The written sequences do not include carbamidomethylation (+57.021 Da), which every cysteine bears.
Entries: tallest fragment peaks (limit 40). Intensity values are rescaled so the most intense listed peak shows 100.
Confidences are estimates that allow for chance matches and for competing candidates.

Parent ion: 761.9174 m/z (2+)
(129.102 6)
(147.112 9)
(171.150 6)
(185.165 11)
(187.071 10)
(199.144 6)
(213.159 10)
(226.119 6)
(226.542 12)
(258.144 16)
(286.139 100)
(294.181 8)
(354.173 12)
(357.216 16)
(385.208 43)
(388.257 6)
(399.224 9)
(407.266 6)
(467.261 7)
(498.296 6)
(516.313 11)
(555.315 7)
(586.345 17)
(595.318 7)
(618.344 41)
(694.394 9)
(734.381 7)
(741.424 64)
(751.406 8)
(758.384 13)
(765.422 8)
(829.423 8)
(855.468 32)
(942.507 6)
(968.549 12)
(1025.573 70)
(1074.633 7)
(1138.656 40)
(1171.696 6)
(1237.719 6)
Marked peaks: 357.216 is a4; 385.208 is b4; 586.345 is y11-CH4SO++; 618.344 is y11++; 758.384 is y6; 765.422 is y7-CH4SO; 829.423 is y7; 942.507 is y8; 1074.633 is y10-CH4SO
Potential peptides:
1. STVPPVIAPLPEM(ox)R, probability 60%

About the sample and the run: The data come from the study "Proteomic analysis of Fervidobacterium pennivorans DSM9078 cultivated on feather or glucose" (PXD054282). The origin of the sample is Fervidobacterium pennivorans DSM 9078. Sample details: strain: DSM 9078; genome: CP003260. Digested with trypsin. Instrument | Orbitrap Exploris 480.